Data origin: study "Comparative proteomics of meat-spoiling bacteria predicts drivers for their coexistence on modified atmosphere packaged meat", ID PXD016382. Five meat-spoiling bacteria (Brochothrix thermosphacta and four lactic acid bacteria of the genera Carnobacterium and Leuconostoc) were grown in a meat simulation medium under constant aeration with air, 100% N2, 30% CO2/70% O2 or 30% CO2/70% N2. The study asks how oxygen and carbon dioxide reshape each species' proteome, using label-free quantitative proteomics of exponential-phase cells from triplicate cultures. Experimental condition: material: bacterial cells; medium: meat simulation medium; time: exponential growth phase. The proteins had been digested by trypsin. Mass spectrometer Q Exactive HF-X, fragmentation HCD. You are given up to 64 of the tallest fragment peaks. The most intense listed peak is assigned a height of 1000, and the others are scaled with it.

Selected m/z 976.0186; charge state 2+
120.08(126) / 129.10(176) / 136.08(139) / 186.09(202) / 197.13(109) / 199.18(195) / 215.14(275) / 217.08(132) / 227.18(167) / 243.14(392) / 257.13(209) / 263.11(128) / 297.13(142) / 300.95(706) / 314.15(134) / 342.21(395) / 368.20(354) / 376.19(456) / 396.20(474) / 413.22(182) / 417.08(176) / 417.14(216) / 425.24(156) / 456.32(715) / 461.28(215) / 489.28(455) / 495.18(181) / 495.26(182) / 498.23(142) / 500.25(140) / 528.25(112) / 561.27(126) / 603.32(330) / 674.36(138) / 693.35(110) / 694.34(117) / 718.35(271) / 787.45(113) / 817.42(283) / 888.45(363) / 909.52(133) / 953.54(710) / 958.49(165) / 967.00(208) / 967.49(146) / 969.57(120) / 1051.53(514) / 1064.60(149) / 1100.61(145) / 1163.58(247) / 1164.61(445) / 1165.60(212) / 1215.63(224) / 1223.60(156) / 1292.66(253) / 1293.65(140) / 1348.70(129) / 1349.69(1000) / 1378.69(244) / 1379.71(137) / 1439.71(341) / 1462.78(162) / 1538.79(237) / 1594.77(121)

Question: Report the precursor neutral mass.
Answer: (m/z − 1.00728) × 2 = 1950.023 Da.

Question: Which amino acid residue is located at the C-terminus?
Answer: Arginine (R)

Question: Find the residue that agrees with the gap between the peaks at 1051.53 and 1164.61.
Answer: That is a gap of 113.08, so it matches leucine or isoleucine (L/I) (residue mass 113.08).

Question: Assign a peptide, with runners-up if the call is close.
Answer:
- ILDFLGGAIYAVN(deam)GEIER	firm

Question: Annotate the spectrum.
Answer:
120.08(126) F immonium / 129.10(176) none / 136.08(139) Y immonium / 186.09(202) internal GGA / 197.13(109) none / 199.18(195) a2 / 215.14(275) none / 217.08(132) none / 227.18(167) b2 / 243.14(392) none / 257.13(209) none / 263.11(128) none / 297.13(142) none / 300.95(706) none / 314.15(134) none / 342.21(395) b3 / 368.20(354) none / 376.19(456) internal LDF / 396.20(474) none / 413.22(182) none / 417.08(176) none / 417.14(216) none / 425.24(156) none / 456.32(715) none / 461.28(215) a4 / 489.28(455) b4 / 495.18(181) none / 495.26(182) none / 498.23(142) none / 500.25(140) none / 528.25(112) none / 561.27(126) none / 603.32(330) y5 / 674.36(138) none / 693.35(110) none / 694.34(117) none / 718.35(271) y6 / 787.45(113) b8 / 817.42(283) y7 / 888.45(363) y8 / 909.52(133) none / 953.54(710) none / 958.49(165) none / 967.00(208) none / 967.49(146) none / 969.57(120) none / 1051.53(514) y9 / 1064.60(149) none / 1100.61(145) none / 1163.58(247) none / 1164.61(445) y10 / 1165.60(212) none / 1215.63(224) none / 1223.60(156) none / 1292.66(253) y12 / 1293.65(140) none / 1348.70(129) none / 1349.69(1000) y13 / 1378.69(244) none / 1379.71(137) none / 1439.71(341) none / 1462.78(162) y14 / 1538.79(237) none / 1594.77(121) none

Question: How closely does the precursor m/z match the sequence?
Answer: The theoretical value, m/z 976.0122, yields a relative error of +6.6 ppm.

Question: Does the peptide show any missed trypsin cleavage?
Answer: No missed cleavages.

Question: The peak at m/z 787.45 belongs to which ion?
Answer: The peak at m/z 787.45 is assigned to b8, which represents the first 8 residues (ILDFLGGA), charge 1+.

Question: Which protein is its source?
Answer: Cell division protein SepF (sepF, A0AB35FY85, Leuconostoc gelidum), residues 107 to 124 (not unique: other genes encoding it, 1).